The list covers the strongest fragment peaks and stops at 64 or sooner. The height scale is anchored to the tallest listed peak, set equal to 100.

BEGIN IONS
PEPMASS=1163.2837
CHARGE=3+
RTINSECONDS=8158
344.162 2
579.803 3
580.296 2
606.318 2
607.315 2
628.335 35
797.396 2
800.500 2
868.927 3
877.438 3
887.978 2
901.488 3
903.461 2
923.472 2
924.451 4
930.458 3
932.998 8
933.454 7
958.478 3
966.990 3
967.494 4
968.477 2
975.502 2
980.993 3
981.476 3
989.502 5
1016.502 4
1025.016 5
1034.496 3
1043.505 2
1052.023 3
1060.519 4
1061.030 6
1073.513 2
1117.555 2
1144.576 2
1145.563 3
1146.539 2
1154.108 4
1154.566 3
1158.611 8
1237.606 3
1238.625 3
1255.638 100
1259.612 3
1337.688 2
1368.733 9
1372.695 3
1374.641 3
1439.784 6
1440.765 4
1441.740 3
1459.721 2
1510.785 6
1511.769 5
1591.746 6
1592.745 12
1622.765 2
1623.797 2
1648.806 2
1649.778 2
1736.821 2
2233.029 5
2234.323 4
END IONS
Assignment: WGPGGPAGLHTLDLSYNQLAALPPC[+57.0215]TGPALSSLR [strong, 90%]
Modified residues: carbamidomethylation on C25; Elemental formula: C156H243N43O46S; Intensity explained: 63%; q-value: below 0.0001; From protein: Leucine-rich repeat neuronal protein 4 (LRRN4, Q8WUT4); Organism: Homo sapiens; Observed mass: 3486.829 Da
Labelled peaks:
mz,ion
579.803,y11++
628.335,y12++
868.927,b17++
924.451,b18-NH3++
930.458,b10
980.993,b19-NH3++
989.502,b19++
1016.502,b20-NH3++
1025.016,b20++
1052.023,b21-NH3++
1060.519,b21++
1144.576,b12
1158.611,y11
1238.625,y12-NH3
1255.638,y12
1259.612,b13
1368.733,y13
1372.695,b14
1439.784,y14
1441.740,b15-H2O
1459.721,b15
1510.785,y15
1622.765,b16
1648.806,b33-NH3++
1736.821,b17

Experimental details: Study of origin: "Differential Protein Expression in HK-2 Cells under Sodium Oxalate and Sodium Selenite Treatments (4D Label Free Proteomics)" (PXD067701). Biological source: Homo sapiens. Digestion: trypsin. Instrument = Q Exactive; fragmentation = HCD.